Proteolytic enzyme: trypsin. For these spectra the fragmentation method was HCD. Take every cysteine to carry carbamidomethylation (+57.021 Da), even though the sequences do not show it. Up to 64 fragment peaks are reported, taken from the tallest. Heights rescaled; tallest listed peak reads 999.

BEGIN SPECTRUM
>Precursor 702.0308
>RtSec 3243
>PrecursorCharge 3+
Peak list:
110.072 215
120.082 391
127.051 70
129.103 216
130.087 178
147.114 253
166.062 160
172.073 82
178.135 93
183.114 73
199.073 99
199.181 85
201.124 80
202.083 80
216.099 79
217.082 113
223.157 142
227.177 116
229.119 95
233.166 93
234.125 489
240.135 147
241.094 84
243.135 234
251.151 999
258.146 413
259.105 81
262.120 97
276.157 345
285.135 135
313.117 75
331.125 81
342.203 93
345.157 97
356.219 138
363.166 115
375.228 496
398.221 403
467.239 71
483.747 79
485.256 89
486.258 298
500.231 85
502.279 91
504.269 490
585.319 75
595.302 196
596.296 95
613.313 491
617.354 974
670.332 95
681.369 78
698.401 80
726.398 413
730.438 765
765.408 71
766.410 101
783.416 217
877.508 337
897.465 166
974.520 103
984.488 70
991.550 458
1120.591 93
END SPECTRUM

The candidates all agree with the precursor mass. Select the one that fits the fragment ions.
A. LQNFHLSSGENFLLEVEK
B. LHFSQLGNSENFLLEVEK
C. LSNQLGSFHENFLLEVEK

LHFSQLGNSENFLLEVEK, listed as B.

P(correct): 0.99
Marked peaks: 251.151 (b(2)) | 617.354 (y(5)) | 730.438 (y(6)) | 375.228 (y(3)) | 613.313 (b(5)) | 504.269 (y(4)) | 234.125 (b(4)-H2O 2+) | 991.550 (y(8)) | 726.398 (b(6)) | 258.146 (y(2)-H2O) | 398.221 (b(3)) | 120.082 (immonium F) | 276.157 (y(2)) | 877.508 (y(7)) | 486.258 (y(4)-H2O) | 147.114 (y(1)) | 243.135 (internal LE) | 783.416 (b(7)) | 129.103 (y(1)-H2O) | 110.072 (immonium H) | 595.302 (b(5)-H2O) | 130.087 (y(1)-NH3) | 897.465 (b(8)) | 223.157 (a(2)) | 356.219 (internal LLE) | 285.135 (internal HF) | 227.177 (internal LL) | 363.166 (internal FSQ) | 217.082 (internal SE) | 974.520 (y(8)-NH3) | 199.073 (internal SE-H2O) | 262.120 (internal NF) | 345.157 (internal FSQ-H2O) | 229.119 (internal EV) | 1120.591 (y(9)) | 342.203 (internal LEV) | 485.256 (b(4)) | 199.181 (internal LL-CO) | 500.231 (internal HFSQ) | 241.094 (internal GNS-H2O) | 172.073 (internal GN) | 331.125 (internal NSE) | 259.105 (internal GNS) | 202.083 (internal NS) | 698.401 (a(6)) | 201.124 (internal EV-CO) | 483.747 (b(9)-H2O 2+) | 216.099 (internal SQ) | 313.117 (internal NSE-H2O) | 585.319 (a(5)) | 765.408 (b(7)-H2O) | 467.239 (b(4)-H2O) | 984.488 (b(9))